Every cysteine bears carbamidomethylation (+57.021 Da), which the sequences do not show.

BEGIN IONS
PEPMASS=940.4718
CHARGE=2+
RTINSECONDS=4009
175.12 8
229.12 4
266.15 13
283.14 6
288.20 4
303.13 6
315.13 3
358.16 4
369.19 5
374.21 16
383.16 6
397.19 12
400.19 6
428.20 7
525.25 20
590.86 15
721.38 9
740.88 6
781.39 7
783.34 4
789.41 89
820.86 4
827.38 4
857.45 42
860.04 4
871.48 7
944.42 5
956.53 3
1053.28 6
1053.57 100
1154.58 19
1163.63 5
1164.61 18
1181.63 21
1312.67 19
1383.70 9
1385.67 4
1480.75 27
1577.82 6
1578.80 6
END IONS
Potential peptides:
1) STNPPAMQPVPLSADQAR - 99%
Elemental formula: C79H130N24O27S
Calculated monoisotopic mass: 1878.9258 Da
Precursor mass error: +1.7 ppm
Share of listed intensity explained: 79%
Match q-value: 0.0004
Precursor neutral mass: 1878.929 Da
Termini: one end was not made by the enzyme
Residues the ladder does not order: S1-N3, P11-D15, Q16-A17
What each peak is: 1053.57 y10+, 789.41 y15++, 857.45 y8+, 1480.75 y14+, 1181.63 y11+, 525.25 internal PPAMQ, 1312.67 y12+, 1164.61 y11-NH3+, 374.21 y3+, 266.15 internal PPA, 397.19 internal PPAM, 1383.70 y13+, 175.12 y1+, 428.20 internal PAMQ, 740.88 y14++, 303.13 b3+, 383.16 b4-NH3+, 400.19 b4+, 1577.82 y15+, 1163.63 y11-H2O+, 827.38 b8+, 956.53 y9+

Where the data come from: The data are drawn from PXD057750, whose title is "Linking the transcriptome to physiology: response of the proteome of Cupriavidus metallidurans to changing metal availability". Origin (species): Cupriavidus metallidurans CH34. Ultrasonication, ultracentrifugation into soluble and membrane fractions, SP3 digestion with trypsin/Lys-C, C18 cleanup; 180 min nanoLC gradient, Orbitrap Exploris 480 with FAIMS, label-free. Conditions of this sample: medium: Tris-buffered mineral salt medium with sodium gluconate. Enzymatic digestion was performed using trypsin. The instrument in this experiment was Orbitrap Exploris 480; ions were fragmented by HCD.